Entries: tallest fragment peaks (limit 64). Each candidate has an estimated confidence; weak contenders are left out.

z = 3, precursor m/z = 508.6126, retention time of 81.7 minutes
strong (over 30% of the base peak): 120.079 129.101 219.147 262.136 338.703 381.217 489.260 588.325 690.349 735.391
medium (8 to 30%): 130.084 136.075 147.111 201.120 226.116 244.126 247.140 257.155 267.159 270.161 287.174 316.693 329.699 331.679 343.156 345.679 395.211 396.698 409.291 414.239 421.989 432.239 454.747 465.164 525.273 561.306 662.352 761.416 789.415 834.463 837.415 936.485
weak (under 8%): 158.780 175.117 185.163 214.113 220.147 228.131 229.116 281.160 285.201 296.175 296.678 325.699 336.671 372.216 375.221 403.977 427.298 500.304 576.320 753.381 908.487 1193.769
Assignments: 147.111 (y1), 262.136 (y2), 375.221 (y3), 432.239 (y4), 489.260 (y5), 588.325 (y6), 735.391 (y7), 834.463 (y8), 285.201 (b2), 414.239 (b3), 561.306 (b4), 281.160 (b4(2+)), 690.349 (b5), 345.679 (b5(2+)), 789.415 (b6), 395.211 (b6(2+)), 936.485 (b7), 129.101 (y1-H2O), 130.084 (y1-NH3), 244.126 (y2-H2O), 336.671 (b5-H2O(2+)), 662.352 (a5), 761.416 (a6), 908.487 (a7), 201.120 (int. EV-CO), 219.147 (int. VF-CO), 228.131 (int. GGL), 229.116 (int. EV), 247.140 (int. VF), 343.156 (int. GGLD), 120.079 (immonium F)
Interpretation: RKEFEVFVGGLDK (very strong)
PTMs: none
Formula: C70H110N18O20
Intensity explained: 66%
Precursor neutral mass: 1522.816 Da
Residues whose order the peaks leave open: R1-K2

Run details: Sample conditions: organism: Nicotiana benthamiana. Digestion was done with trypsin. Measured on Orbitrap Exploris 480 (HCD).